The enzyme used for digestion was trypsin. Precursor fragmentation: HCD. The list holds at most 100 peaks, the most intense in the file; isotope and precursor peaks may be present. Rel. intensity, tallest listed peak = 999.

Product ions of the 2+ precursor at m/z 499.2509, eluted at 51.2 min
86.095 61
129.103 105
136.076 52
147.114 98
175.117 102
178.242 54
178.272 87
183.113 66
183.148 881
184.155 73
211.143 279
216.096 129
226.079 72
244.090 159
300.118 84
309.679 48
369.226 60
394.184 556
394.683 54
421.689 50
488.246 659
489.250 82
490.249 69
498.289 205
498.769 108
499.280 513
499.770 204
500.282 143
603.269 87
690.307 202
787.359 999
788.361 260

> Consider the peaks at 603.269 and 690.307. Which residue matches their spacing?
gap=87.038; residue=serine (S); residue mass=87.032

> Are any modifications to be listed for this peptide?
Negative.

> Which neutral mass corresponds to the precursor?
Subtract 1.00728 from the m/z and multiply the result by 2: 996.487 Da.

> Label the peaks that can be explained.
175.12 y1 +R
488.25 y4 +PSE
603.27 y5 +D
690.31 y6 +S
787.36 y7 +P
394.18 y7^2
211.14 b2 +PI
183.15 a2
300.12 int(PSD)
86.10 immonium L/I
394.68 y7^2 iso1
489.25 y4 iso1
788.36 y7 iso1

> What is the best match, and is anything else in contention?
PIPSDPSER
Confidence in the match: 99%
Other possibilities: none close